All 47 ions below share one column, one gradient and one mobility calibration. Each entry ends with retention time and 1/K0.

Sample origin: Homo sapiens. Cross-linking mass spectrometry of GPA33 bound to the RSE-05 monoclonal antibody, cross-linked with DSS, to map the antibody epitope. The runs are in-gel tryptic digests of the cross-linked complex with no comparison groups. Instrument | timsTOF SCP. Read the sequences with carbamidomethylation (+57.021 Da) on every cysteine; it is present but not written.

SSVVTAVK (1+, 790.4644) RT 21.7 min; 1/K0 = 1.312
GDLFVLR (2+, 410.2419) RT 45.4 min; 1/K0 = 0.773
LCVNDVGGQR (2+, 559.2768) RT 26.6 min; 1/K0 = 0.858
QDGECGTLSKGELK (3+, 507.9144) RT 23.2 min; 1/K0 = 0.823
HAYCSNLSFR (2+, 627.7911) RT 30.1 min; 1/K0 = 0.923
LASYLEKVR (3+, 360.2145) RT 32.3 min; 1/K0 = 0.744
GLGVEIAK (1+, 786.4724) RT 33.8 min; 1/K0 = 1.352
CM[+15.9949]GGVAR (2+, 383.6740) RT 11.7 min; 1/K0 = 0.729
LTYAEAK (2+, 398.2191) RT 19.2 min; 1/K0 = 0.769
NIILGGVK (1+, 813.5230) RT 37.7 min; 1/K0 = 1.338
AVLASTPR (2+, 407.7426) RT 22.6 min; 1/K0 = 0.783
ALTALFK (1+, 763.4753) RT 45.7 min; 1/K0 = 1.331
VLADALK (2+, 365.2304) RT 29.8 min; 1/K0 = 0.723
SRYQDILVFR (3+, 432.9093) RT 47.9 min; 1/K0 = 0.747
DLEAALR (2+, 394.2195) RT 34.5 min; 1/K0 = 0.747
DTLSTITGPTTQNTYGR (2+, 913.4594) RT 39.7 min; 1/K0 = 1.102
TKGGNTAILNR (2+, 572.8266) RT 20.0 min; 1/K0 = 0.891
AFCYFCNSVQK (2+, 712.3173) RT 40.6 min; 1/K0 = 0.972
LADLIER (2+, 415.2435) RT 34.7 min; 1/K0 = 0.775
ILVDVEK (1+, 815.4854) RT 32.9 min; 1/K0 = 1.325
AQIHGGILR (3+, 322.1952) RT 25.9 min; 1/K0 = 0.731
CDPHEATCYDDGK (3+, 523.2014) RT 16.8 min; 1/K0 = 0.804
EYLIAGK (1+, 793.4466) RT 29.7 min; 1/K0 = 1.316
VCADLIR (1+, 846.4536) RT 31.2 min; 1/K0 = 1.350
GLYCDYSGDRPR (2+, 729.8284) RT 27.0 min; 1/K0 = 1.005
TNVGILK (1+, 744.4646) RT 29.8 min; 1/K0 = 1.280
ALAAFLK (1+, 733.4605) RT 43.9 min; 1/K0 = 1.294
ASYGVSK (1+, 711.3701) RT 14.8 min; 1/K0 = 1.243
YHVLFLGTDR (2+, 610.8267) RT 47.5 min; 1/K0 = 0.918
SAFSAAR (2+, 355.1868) RT 17.6 min; 1/K0 = 0.715
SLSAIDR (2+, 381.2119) RT 23.2 min; 1/K0 = 0.743
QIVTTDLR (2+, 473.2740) RT 31.1 min; 1/K0 = 0.842
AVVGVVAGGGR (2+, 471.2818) RT 27.7 min; 1/K0 = 0.808
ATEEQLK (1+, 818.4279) RT 13.7 min; 1/K0 = 1.334
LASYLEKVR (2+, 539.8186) RT 32.3 min; 1/K0 = 0.891
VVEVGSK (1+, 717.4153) RT 15.1 min; 1/K0 = 1.258
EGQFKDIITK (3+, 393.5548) RT 32.7 min; 1/K0 = 0.730
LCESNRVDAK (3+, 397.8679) RT 14.4 min; 1/K0 = 0.714
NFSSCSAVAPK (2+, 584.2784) RT 25.5 min; 1/K0 = 0.890
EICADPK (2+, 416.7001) RT 16.0 min; 1/K0 = 0.766
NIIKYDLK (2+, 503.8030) RT 33.2 min; 1/K0 = 0.862
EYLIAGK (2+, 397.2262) RT 29.7 min; 1/K0 = 0.747
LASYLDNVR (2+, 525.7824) RT 36.0 min; 1/K0 = 0.857
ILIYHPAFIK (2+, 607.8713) RT 50.4 min; 1/K0 = 0.938
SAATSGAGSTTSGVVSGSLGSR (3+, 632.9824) RT 31.7 min; 1/K0 = 0.917
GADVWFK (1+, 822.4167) RT 40.5 min; 1/K0 = 1.325
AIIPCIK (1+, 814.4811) RT 42.1 min; 1/K0 = 1.339